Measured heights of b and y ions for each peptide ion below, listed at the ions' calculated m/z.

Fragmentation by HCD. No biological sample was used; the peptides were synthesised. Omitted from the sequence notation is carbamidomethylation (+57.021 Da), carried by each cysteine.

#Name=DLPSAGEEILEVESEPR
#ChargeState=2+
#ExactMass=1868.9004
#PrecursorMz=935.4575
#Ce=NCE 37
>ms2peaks
[175.119,290] "y(1)"
[229.118,160] "b(2)"
[272.172,1000] "y(2)"
[488.246,360] "y(4)"
[617.289,200] "y(5)"
[716.357,360] "y(6)"
[845.400,490] "y(7)"
[958.484,810] "y(8)"
[1071.568,440] "y(9)"
[1200.611,340] "y(10)"
[1329.653,180] "y(11)"
[1386.675,490] "y(12)"
[1457.712,270] "y(13)"
[1544.744,250] "y(14)"
$$$$

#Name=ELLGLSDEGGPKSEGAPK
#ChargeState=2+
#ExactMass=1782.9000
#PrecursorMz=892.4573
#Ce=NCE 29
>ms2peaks
[147.113,119] "y(1)"
[243.134,448] "b(2)"
[244.166,1000] "y(2)"
[356.218,119] "b(3)"
[372.224,194] "y(4)"
[413.239,194] "b(4)"
[501.267,104] "y(5)"
[526.324,134] "b(5)"
[588.299,179] "y(6)"
[629.799,164] "y(13)^2"
[686.341,194] "y(14)^2"
[714.852,552] "y(15)^2"
[771.394,642] "y(16)^2"
[813.446,119] "y(8)"
[827.936,134] "y(17)^2"
[870.468,194] "y(9)"
[927.489,328] "y(10)"
[1056.532,284] "y(11)"
[1171.559,403] "y(12)"
[1258.591,985] "y(13)"
[1371.675,104] "y(14)"
[1412.690,90] "b(14)"
[1428.697,254] "y(15)"
[1540.749,269] "b(16)"
[1541.781,254] "y(16)"
$$$$

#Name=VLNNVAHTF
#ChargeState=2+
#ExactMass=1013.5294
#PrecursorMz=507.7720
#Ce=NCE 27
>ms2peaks
[166.086,30] "y(1)"
[213.160,390] "b(2)"
[267.134,60] "y(2)"
[327.203,70] "b(3)"
[401.696,40] "y(7)^2"
[404.193,160] "y(3)"
[425.233,20] "b(8)^2"
[441.246,50] "b(4)"
[458.238,110] "y(8)^2"
[475.230,260] "y(4)"
[540.314,40] "b(5)"
[574.298,120] "y(5)"
[688.341,190] "y(6)"
[748.410,20] "b(7)"
[802.384,1000] "y(7)"
[915.468,200] "y(8)"
$$$$

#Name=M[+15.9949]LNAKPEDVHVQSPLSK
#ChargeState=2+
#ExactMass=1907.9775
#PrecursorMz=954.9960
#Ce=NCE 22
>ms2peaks
[234.145,27] "y(2)"
[261.127,108] "b(2)"
[375.170,135] "b(3)"
[444.282,243] "y(4)"
[446.207,432] "b(4)"
[531.314,135] "y(5)"
[574.302,378] "b(5)"
[659.372,135] "y(6)"
[733.359,54] "b(13)^2"
[758.441,135] "y(7)"
[800.397,81] "b(7)"
[824.936,162] "y(15)^2"
[838.427,216] "b(15)^2"
[881.943,135] "b(16)^2"
[895.500,162] "y(8)"
[915.424,351] "b(8)"
[994.568,324] "y(9)"
[1014.492,81] "b(9)"
[1109.595,54] "y(10)"
[1151.551,81] "b(10)"
[1250.620,135] "b(11)"
[1335.690,1000] "y(12)"
[1378.678,108] "b(12)"
[1463.785,108] "y(13)"
[1465.710,108] "b(13)"
$$$$

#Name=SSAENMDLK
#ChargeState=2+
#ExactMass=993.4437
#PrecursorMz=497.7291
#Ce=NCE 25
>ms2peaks
[147.113,120] "y(1)"
[175.071,400] "b(2)"
[246.108,30] "b(3)"
[260.197,210] "y(2)"
[375.151,40] "b(4)"
[375.224,70] "y(3)"
[410.697,130] "y(7)^2"
[454.213,130] "y(8)^2"
[506.264,80] "y(4)"
[620.307,340] "y(5)"
[735.261,20] "b(7)"
[749.350,500] "y(6)"
[820.387,1000] "y(7)"
[907.419,110] "y(8)"
$$$$